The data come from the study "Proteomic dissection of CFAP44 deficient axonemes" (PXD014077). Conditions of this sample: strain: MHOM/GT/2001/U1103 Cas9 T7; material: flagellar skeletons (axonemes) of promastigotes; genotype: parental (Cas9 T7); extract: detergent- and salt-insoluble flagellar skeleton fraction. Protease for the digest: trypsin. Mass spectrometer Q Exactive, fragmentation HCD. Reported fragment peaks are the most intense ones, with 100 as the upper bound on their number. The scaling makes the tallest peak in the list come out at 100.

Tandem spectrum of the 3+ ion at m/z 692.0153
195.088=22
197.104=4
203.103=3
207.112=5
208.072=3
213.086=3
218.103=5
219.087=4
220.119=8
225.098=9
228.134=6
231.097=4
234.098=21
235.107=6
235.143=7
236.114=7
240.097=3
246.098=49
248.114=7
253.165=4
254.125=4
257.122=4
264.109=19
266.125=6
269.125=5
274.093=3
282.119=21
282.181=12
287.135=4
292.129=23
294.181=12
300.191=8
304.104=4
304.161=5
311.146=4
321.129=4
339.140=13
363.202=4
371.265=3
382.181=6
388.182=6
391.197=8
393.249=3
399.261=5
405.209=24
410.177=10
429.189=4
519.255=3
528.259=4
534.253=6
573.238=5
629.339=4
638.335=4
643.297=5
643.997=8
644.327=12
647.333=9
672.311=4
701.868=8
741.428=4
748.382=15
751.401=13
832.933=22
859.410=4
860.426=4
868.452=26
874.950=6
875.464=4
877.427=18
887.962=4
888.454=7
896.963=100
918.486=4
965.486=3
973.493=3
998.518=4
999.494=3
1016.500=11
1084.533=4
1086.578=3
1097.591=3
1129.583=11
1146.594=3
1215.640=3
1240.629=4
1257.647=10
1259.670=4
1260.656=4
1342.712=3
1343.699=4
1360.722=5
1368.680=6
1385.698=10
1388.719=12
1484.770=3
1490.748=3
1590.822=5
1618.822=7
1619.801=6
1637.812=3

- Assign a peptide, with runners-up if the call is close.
  GSHGAYVQQLRETLETER (0.99)

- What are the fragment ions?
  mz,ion
304.16,y2
405.21,y3
534.25,y4
647.33,y5
748.38,y6
877.43,y7
701.87,y11^2
751.40,y12^2
832.93,y13^2
868.45,y14^2
896.96,y15^2
965.49,y16^2
644.00,y16^3
282.12,b3
339.14,b4
410.18,b5
573.24,b6
672.31,b7
287.14,y2-17
388.18,y3-17
859.41,y7-18
1016.50,y8-17
1129.58,y9-17
1257.65,y10-17
1385.70,y11-17
1484.77,y12-17
887.96,y15-18^2
888.45,y15-17^2
264.11,b3-18
321.13,b4-18
254.13,a3
311.15,a4
382.18,a5
195.09,HG internal
197.10,SH-28 internal
203.10,ET-28 internal
207.11,AY-28 internal
213.09,ET-18 internal
225.10,SH internal
228.13,VQ internal
231.10,ET internal
235.11,AY internal
257.12,QQ internal
266.13,HGA internal
292.13,GAY internal
391.20,YVQ internal
429.19,HGAY internal
519.26,YVQQ internal
644.33,y16^3 isotope